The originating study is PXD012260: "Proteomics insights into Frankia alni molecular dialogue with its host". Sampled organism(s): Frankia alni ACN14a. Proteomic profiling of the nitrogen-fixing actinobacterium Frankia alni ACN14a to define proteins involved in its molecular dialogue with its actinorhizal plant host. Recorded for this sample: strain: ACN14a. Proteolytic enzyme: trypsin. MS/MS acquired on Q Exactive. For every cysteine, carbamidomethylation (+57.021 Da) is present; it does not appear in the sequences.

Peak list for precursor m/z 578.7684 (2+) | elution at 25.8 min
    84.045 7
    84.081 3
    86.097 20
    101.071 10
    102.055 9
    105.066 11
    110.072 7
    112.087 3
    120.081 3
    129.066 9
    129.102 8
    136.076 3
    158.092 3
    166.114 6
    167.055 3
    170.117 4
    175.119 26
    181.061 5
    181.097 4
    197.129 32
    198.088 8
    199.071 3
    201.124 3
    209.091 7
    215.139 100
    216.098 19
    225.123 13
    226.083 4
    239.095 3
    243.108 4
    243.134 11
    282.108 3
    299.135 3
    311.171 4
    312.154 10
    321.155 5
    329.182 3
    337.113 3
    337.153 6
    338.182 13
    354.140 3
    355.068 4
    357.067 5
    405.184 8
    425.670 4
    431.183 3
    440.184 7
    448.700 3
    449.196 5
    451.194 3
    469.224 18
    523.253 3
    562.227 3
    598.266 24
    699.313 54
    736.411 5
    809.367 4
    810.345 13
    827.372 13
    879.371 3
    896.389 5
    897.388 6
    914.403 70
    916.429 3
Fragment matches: 175.119 -> y1; 338.182 -> y2; 469.224 -> y3; 598.266 -> y4; 699.313 -> y5; 827.372 -> y6; 914.403 -> y7; 243.134 -> b2; 158.092 -> y1-NH3; 321.155 -> y2-NH3; 809.367 -> y6-H2O; 810.345 -> y6-NH3; 405.184 -> y6-H2O^2+; 896.389 -> y7-H2O; 448.700 -> y7-H2O^2+; 449.196 -> y7-NH3^2+; 225.123 -> b2-H2O; 312.154 -> b3-H2O; 102.055 -> a1; 215.139 -> a2; 198.088 -> SQ-H2O internal; 201.124 -> IS internal; 216.098 -> SQ internal; 311.171 -> ISQ-H2O internal; 329.182 -> ISQ internal; 84.045 -> E-H2O immonium; 86.097 -> L/I immonium; 101.071 -> Q immonium; 112.087 -> R-NH3 immonium; 136.076 -> Y immonium
Candidate sequences:
1) EISQTEMYR (99%)
Chemical formula: C48H77N13O18S; Calculated monoisotopic mass: 1155.5230 Da; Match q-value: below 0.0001; Protein match: Lysine--tRNA ligase (lysS, Q0RPT6); Protein positions: 130-138; Taxon: Frankia alni; Measured neutral mass: 1155.522 Da; Residues whose order the peaks leave open: E1-I2